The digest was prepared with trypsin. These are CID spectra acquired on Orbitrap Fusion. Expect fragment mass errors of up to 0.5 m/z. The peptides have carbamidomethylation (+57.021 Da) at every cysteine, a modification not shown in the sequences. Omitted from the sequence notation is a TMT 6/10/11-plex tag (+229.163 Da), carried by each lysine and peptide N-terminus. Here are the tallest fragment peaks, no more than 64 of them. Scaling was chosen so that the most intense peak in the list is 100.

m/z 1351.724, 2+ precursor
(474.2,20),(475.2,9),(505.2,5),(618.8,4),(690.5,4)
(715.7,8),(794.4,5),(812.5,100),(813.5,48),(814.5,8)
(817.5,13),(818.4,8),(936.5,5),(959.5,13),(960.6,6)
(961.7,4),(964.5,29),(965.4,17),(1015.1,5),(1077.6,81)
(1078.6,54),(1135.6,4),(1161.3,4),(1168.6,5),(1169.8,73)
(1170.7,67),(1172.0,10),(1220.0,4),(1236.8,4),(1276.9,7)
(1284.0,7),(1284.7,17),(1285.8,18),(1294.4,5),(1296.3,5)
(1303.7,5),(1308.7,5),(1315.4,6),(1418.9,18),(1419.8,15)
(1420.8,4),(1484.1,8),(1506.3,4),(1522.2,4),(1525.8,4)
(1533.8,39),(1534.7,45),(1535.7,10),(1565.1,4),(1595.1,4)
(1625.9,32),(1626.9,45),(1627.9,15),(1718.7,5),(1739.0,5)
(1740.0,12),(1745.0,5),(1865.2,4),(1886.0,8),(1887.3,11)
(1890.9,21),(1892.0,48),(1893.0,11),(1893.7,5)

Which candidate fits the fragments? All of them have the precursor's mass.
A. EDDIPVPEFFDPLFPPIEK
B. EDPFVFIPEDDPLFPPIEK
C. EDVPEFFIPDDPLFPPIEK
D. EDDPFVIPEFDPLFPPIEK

Chosen: B (EDPFVFIPEDDPLFPPIEK). The counts of b and y ions that match are 11 for A, 18 for B, 12 for C and 11 for D.

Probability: 99%
Annotation:
  505.2 y2 +EK
  812.5 y5 +PPI
  959.5 y6 +F
  1169.8 y8 +PL
  1284.7 y9 +D
  1625.9 y12 +PED
  1739.0 y13 +I
  1886.0 y14 +F
  474.2 b2 +ED
  817.5 b5 +PFV
  964.5 b6 +F
  1077.6 b7 +I
  1303.7 b9 +PE
  1418.9 b10 +D
  1533.8 b11 +D
  1890.9 b14 +PLF
  1285.8 b9-H2O
  936.5 a6
  813.5 y5 13C
  818.4 b5 13C
  960.6 y6 13C
  965.4 b6 13C
  1078.6 b7 13C
  1170.7 y8 13C
  1419.8 b10 13C
  1534.7 b11 13C